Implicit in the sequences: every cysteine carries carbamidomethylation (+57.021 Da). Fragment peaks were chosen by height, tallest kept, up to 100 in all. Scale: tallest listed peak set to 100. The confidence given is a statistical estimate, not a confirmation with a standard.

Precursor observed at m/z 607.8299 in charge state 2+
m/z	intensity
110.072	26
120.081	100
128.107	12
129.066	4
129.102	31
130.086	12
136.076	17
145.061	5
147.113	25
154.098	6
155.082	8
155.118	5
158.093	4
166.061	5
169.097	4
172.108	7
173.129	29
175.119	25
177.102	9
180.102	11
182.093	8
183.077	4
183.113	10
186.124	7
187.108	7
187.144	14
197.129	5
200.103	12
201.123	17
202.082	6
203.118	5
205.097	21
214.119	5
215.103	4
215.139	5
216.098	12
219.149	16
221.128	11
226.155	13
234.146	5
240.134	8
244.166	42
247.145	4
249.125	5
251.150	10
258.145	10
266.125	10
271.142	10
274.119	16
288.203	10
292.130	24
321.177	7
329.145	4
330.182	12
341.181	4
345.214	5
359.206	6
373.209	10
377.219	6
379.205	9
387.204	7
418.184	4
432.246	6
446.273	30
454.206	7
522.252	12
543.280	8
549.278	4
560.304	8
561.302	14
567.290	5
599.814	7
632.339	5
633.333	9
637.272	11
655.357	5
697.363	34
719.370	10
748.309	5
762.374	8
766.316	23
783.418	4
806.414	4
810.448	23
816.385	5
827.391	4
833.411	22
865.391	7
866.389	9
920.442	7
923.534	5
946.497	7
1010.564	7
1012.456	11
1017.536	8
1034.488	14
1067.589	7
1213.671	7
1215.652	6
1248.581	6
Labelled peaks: 147.113 is y1, 244.166 is y2, 345.214 is y3, 432.246 is y4, 560.304 is y5, 697.363 is y6, 810.448 is y7, 923.534 is y8, 1010.564 is y9, 1067.589 is y10, 205.097 is b2, 292.130 is b3, 655.357 is b6, 783.418 is b7, 129.102 is y1-H2O, 130.086 is y1-NH3, 226.155 is y2-H2O, 543.280 is y5-NH3, 274.119 is b3-H2O, 387.204 is b4-H2O, 177.102 is a2, 240.134 is internal GSI-H2O, 258.145 is internal GSI, 454.206 is internal HQST, 110.072 is imm. H, 120.081 is imm. F
Candidates: {"FGSILHQSTPK": "99%"}
Modified residues: none
Formula: C55H87N15O16
Monoisotopic mass: 1213.6455 Da
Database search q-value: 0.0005
Neutral mass: 1213.645 Da

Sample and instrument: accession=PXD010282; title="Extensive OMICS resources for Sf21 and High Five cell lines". The study covers Spodoptera frugiperda and Trichoplusia ni. Enzyme used for proteolysis: trypsin. Fragment peaks have been charge-reduced to 1+ wherever their charge could be determined.